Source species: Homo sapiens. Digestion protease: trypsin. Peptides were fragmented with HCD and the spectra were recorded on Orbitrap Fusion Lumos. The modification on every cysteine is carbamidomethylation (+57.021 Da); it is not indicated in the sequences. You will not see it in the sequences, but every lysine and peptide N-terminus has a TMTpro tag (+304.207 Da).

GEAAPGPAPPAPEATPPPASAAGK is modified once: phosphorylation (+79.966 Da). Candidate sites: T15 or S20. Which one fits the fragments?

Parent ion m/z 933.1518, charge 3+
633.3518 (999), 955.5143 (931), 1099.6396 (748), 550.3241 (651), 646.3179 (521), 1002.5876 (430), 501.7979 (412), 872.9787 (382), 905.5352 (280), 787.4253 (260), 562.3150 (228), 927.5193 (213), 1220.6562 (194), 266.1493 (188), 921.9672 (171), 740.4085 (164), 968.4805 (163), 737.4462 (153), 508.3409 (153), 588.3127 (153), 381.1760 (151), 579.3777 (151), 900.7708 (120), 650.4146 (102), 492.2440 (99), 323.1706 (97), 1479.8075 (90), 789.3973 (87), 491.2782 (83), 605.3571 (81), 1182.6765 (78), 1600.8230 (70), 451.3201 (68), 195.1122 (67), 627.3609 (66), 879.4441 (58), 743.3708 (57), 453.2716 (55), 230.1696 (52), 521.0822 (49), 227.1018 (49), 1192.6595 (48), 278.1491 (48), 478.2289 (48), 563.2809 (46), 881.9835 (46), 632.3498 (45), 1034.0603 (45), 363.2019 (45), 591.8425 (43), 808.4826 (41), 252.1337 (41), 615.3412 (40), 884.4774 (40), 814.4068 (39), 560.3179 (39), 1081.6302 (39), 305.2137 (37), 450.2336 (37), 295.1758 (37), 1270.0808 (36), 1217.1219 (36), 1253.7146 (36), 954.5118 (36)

y9^2 at 550.3241, y8 at 1002.5876 and y9 at 1099.6396 can be matched with the modification on T15, but not with it on S20. The modification is placed on T15, which gives GEAAPGPAPPAPEAT[Phospho]PPPASAAGK.

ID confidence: 99%
What each peak is: int(PP) (195.1122), int(PE) (227.1018), int(PGP) (252.1337), int(PAP) (266.1493), intact tag (305.2137), int(APGP) (323.1706), int(PAPP) (363.2019), int(PPPAS) (450.2336), y1 (451.3201), y7^2 (453.2716), b2 (491.2782), int(PPAPE) (492.2440), y8^2 (501.7979), y2 (508.3409), y9^2 (550.3241), b3 (562.3150), int(PPAPEA) (563.2809), y3 (579.3777), y10-H3PO4^2 (591.8425), a4 (605.3571), b4-H2O (615.3412), y11-H3PO4^2 (627.3609), b4 (633.3518), y4 (650.4146), y5 (737.4462), y13-H3PO4^2 (740.4085), b6 (787.4253), y13^2 (789.3973), y6 (808.4826), y16-H3PO4^2 (872.9787), b7 (884.4774), y7 (905.5352), y16^2 (921.9672), a8 (927.5193), b8 (955.5143), y8 (1002.5876), y20-H3PO4^2 (1034.0603), y9-H2O (1081.6302), y9 (1099.6396), y10-H3PO4 (1182.6765), a11 (1192.6595), b11 (1220.6562), y11-H3PO4 (1253.7146), y13-H3PO4 (1479.8075), b15-H3PO4 (1600.8230)